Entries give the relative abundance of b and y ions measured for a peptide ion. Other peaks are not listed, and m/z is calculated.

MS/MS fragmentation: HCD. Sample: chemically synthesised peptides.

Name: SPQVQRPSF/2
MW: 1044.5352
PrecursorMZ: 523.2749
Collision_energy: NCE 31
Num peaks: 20
166.086 5 y_1
185.092 33 b_2
253.118 3 y_2
313.151 16 b_3
348.693 7 b_6^2+
350.171 16 y_3
367.203 2 y_6^2+
397.219 4 b_7^2+
412.219 9 b_4
431.233 2 y_7^2+
440.735 3 b_8^2+
479.759 81 y_8^2+
506.272 26 y_4
540.278 2 b_5
634.331 77 y_5
696.379 13 b_6
733.399 100 y_6
861.458 83 y_7
880.464 2 b_8
958.510 4 y_8

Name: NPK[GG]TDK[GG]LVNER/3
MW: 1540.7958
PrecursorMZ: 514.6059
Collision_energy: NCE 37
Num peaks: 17
175.119 19 y_1
212.103 2 b_2
259.140 1 y_4^2+
304.162 8 y_2
418.204 66 y_3
436.751 2 y_6^2+
454.241 6 b_3
517.273 100 y_4
555.289 2 b_4
630.357 44 y_5
665.857 2 y_9^2+
670.315 3 b_5
714.384 10 y_10^2+
872.495 5 y_6
912.453 1 b_6
987.522 4 y_7
1088.569 7 y_8

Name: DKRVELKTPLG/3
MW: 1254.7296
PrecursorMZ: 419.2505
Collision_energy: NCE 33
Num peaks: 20
189.123 22 y_2
200.619 8 b_3^2+
244.129 2 b_2
250.153 4 b_4^2+
286.176 36 y_3
314.674 12 b_5^2+
371.216 12 b_6^2+
387.224 8 y_4
400.230 12 b_3
435.264 62 b_7^2+
485.788 100 b_8^2+
499.299 4 b_4
506.811 14 y_9^2+
515.319 10 y_5
534.314 30 b_9^2+
570.859 6 y_10^2+
590.856 2 b_10^2+
628.341 12 b_5
741.425 12 b_6
869.520 8 b_7

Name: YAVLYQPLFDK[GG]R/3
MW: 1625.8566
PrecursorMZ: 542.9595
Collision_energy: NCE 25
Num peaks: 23
175.119 2 y_1
209.132 5 y_2^2+
235.108 70 b_2
334.176 32 b_3
340.180 8 y_4^2+
417.257 23 y_2
445.248 80 y_6^2+
447.260 27 b_4
509.277 10 y_7^2+
532.284 23 y_3
590.809 18 y_8^2+
610.324 18 b_5
647.351 18 y_9^2+
679.352 76 y_4
696.885 30 y_10^2+
732.404 8 y_11^2+
738.382 27 b_6
792.436 10 y_5
835.435 4 b_7
889.489 100 y_6
948.519 2 b_8
1017.548 6 y_7
1180.611 4 y_8

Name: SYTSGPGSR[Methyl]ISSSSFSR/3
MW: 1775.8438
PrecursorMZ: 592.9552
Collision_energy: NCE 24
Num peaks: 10
251.103 16 b_2
352.150 6 b_3
496.204 1 b_5
564.294 2 y_10^2+
592.805 11 y_11^2+
641.331 25 y_12^2+
669.842 30 y_13^2+
713.358 46 y_14^2+
757.348 1 y_7
763.882 100 y_15^2+

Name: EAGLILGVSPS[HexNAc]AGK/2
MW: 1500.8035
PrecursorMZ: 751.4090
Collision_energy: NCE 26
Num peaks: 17
147.113 1 y_1
201.087 5 b_2
258.108 23 b_3
275.171 3 y_3
371.193 66 b_4
484.277 72 b_5
597.361 38 b_6
654.382 10 b_7
662.336 19 y_5
749.368 39 y_6
753.451 17 b_8
840.483 10 b_9
848.436 14 y_7
905.457 100 y_8
1018.542 92 y_9
1131.626 35 y_10
1301.731 2 y_12

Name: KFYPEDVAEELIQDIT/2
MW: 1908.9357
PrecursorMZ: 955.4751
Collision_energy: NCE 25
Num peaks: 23
120.066 6 y_1
233.150 13 y_2
348.177 5 y_3
439.234 11 b_3
476.235 34 y_4
540.256 5 b_9^2+
589.319 7 y_5
604.777 25 b_10^2+
661.319 50 b_11^2+
702.403 4 y_6
717.861 24 b_12^2+
781.891 17 b_13^2+
831.446 7 y_7
839.404 100 b_14^2+
879.425 6 b_7
895.946 22 b_15^2+
950.462 24 b_8
1079.504 18 b_9
1208.547 52 b_10
1321.631 83 b_11
1434.715 74 b_12
1562.774 14 b_13
1677.801 22 b_14

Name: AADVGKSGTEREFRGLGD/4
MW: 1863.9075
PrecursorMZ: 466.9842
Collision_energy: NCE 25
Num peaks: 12
134.045 2 y_1
143.081 11 b_2
258.108 3 b_3
484.579 1 y_13^3+
503.587 12 y_14^3+
536.609 22 y_15^3+
574.952 100 y_16^3+
598.631 60 y_17^3+
618.802 3 y_11^2+
662.318 11 y_12^2+
726.365 2 y_13^2+
754.876 13 y_14^2+

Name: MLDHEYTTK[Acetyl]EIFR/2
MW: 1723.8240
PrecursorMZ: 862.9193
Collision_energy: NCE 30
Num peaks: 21
175.119 14 y_1
245.132 8 b_2
322.187 13 y_2
360.159 3 b_3
435.271 12 y_3
497.218 26 b_4
564.314 12 y_4
626.260 39 b_5
683.344 61 y_10^2+
734.420 10 y_5
740.857 36 y_11^2+
789.324 15 b_6
797.399 18 y_12^2+
835.467 25 y_6
890.371 4 b_7
936.515 44 y_7
1099.578 100 y_8
1228.621 78 y_9
1290.567 4 b_10
1365.680 9 y_10
1480.707 11 y_11

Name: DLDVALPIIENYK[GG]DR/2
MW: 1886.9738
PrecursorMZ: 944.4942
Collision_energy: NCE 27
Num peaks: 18
175.119 1 y_1
229.118 3 b_2
344.145 15 b_3
443.214 12 b_4
514.251 40 b_5
627.335 17 b_6
631.330 15 y_9^2+
687.872 7 y_10^2+
695.347 1 y_4
723.391 1 y_11^2+
809.390 4 y_5
837.472 1 b_8
938.433 7 y_6
1051.517 7 y_7
1164.601 3 y_8
1261.654 100 y_9
1374.738 10 y_10
1445.775 8 y_11

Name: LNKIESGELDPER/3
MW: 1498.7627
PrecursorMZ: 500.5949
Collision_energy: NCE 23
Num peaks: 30
175.119 4 y_1
201.111 21 y_3^2+
228.134 9 b_2
258.624 9 y_4^2+
299.682 1 b_5^2+
304.162 2 y_2
315.166 15 y_5^2+
343.198 2 b_6^2+
356.229 5 b_3
371.708 3 b_7^2+
379.688 2 y_6^2+
401.214 100 y_3
408.198 2 y_7^2+
436.230 20 b_8^2+
451.714 3 y_8^2+
469.313 4 b_4
492.772 8 b_9^2+
516.241 53 y_4
550.285 15 b_10^2+
598.356 6 b_5
629.325 25 y_5
636.825 12 y_11^2+
693.847 20 y_12^2+
742.409 3 b_7
758.368 6 y_6
815.389 2 y_7
871.452 18 b_8
902.421 2 y_8
984.536 1 b_9
1099.563 2 b_10